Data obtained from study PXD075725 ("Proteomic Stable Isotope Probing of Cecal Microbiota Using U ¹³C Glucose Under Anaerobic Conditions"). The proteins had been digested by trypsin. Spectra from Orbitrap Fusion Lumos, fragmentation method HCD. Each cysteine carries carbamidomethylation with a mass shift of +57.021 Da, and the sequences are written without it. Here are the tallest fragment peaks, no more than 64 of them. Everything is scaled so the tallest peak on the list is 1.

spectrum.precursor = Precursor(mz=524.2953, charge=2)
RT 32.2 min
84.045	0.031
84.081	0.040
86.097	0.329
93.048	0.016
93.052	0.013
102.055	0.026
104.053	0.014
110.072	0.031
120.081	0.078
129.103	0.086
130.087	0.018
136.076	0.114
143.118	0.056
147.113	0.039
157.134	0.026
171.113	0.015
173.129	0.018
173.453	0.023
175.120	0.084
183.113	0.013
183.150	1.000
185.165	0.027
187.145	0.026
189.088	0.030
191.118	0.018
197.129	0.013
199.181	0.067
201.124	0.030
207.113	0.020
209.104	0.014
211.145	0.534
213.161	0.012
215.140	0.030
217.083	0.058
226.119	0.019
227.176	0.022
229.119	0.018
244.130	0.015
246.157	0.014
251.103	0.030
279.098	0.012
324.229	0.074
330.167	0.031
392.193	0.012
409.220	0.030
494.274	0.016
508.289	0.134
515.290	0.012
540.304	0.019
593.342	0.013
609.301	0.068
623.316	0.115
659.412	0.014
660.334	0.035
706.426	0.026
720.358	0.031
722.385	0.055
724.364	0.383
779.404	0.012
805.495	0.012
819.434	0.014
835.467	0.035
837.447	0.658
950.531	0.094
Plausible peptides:
#1 PIITDVYAR, 0.99
Mods: none
Formula: C48H78N12O14
Theoretical neutral mass: 1046.5760 Da
Error: +0.0 ppm
Backbone bonds with an ion: 8 of 8
Neutral mass: 1046.576 Da
Order not shown by the fragments: none
Peak identities: imm. L/I = 86.097, imm. Y = 136.076, y1 = 175.120, a2 = 183.150, int IT-28 = 187.145, int TD-28 = 189.088, int IT-18 = 197.129, int II-28 = 199.181, b2 = 211.145, int IT = 215.140, int TD = 217.083, int II = 227.176, y2 = 246.157, b3 = 324.229, int ITD = 330.167, y3-17 = 392.193, y3 = 409.220, y4 = 508.289, parent-18^2 = 515.290, b5 = 540.304, y5 = 623.316, y6 = 724.364, y7-18 = 819.434, y7 = 837.447, y8 = 950.531